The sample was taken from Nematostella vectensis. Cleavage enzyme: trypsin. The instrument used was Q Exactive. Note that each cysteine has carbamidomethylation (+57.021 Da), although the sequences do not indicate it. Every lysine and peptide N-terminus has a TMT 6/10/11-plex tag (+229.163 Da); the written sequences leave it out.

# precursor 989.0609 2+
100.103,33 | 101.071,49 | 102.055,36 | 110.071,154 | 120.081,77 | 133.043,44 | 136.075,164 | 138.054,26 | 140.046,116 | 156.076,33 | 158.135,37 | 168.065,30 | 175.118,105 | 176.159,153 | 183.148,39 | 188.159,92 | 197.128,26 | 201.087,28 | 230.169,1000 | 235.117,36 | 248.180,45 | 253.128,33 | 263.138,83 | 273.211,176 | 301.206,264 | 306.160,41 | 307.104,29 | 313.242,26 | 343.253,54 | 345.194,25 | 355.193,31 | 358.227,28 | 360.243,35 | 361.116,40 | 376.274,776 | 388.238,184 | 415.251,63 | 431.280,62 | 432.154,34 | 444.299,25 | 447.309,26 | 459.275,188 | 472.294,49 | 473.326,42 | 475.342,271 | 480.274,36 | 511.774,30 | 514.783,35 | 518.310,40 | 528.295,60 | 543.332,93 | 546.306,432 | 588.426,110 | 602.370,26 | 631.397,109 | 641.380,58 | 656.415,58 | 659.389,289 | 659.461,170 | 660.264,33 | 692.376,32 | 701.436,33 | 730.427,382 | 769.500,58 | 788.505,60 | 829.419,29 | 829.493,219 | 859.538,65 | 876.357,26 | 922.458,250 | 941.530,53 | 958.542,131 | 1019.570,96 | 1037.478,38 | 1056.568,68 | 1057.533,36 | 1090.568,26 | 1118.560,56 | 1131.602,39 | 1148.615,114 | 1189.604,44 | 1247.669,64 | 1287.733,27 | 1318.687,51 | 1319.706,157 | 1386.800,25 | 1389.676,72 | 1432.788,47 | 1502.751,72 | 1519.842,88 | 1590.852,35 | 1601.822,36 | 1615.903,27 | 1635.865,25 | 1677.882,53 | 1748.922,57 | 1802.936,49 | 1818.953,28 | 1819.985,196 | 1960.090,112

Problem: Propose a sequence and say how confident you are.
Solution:
#1 ASASIAVECAEALVK [99%]

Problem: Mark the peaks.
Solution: cleaved tag = 230.169 | y1 = 376.274 | b4 = 546.306 | b6 = 730.427 | b5 = 659.389 | y2 = 475.342 | b1 = 301.206 | b7 = 829.493 | b3 = 459.275 | b2 = 388.238 | a1 = 273.211 | y4 = 659.461 | b8 = 958.542 | y8 = 1148.615 | y3 = 588.426 | a5 = 631.397 | y7 = 1019.570 | b12 = 1389.676 | y6 = 859.538 | a3 = 431.280 | b4-H2O = 528.295 | y5 = 788.505 | b5-H2O = 641.380 | b9 = 1118.560 | b10 = 1189.604 | immonium C(cam) = 133.043 | ECA internal = 361.116 | a4 = 518.310 | b14 = 1601.822 | immonium E = 102.055 | a2 = 360.243 | CAEA internal = 432.154 | AE internal = 201.087 | a9 = 1090.568

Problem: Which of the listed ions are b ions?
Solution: b1, b2, b3, b4, b5, b6, b7, b8, b9, b10, b12 and b14.

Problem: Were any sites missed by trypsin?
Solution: None.